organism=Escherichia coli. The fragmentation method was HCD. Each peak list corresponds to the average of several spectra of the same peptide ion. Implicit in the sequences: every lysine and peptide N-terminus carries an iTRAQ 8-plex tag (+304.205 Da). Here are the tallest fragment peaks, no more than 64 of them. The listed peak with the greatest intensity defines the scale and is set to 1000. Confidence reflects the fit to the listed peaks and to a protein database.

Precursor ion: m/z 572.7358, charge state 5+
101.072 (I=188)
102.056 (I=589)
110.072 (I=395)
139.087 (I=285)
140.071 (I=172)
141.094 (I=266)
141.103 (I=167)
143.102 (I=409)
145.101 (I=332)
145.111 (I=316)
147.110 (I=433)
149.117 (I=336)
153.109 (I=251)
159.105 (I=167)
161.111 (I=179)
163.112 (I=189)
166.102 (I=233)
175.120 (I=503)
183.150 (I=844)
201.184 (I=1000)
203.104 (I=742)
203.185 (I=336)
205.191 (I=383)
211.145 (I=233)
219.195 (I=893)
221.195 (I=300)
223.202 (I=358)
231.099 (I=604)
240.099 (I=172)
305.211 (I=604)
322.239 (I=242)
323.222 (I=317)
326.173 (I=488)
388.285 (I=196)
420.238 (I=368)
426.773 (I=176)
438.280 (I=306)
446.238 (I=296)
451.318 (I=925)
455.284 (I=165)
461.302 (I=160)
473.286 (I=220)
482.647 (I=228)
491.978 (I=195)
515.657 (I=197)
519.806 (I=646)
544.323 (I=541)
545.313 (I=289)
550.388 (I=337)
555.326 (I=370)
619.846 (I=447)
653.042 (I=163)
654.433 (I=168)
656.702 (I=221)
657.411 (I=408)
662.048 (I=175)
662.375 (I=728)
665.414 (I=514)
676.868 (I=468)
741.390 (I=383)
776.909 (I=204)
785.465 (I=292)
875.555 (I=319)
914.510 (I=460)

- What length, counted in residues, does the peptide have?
  15 amino acid residues.

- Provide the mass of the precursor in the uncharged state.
  It comes to 2858.643 Da, via (m/z − 1.00728) × 5.

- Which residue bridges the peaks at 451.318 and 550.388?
  Observed 99.070, residue mass 99.068, matched to valine (V).

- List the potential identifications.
  DKGEAENEAKPIDVK
Assignment confidence: 99%

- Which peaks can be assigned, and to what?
  y1+ at 451.32, y2+ at 550.39, y3+ at 665.41, y5+ at 875.56, y5++ at 438.28, y6++ at 654.43, b1+ at 420.24, b2++ at 426.77, b3++ at 455.28, b4++ at 519.81, b5++ at 555.33, b6++ at 619.85, b7++ at 676.87, b8++ at 741.39, b9++ at 776.91, b10+++ at 662.38, int PID at 326.17, imm(E) at 102.06, tag ion at 305.21

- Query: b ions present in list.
  b1, b2, b3, b4, b5, b6, b7, b8, b9 and b10.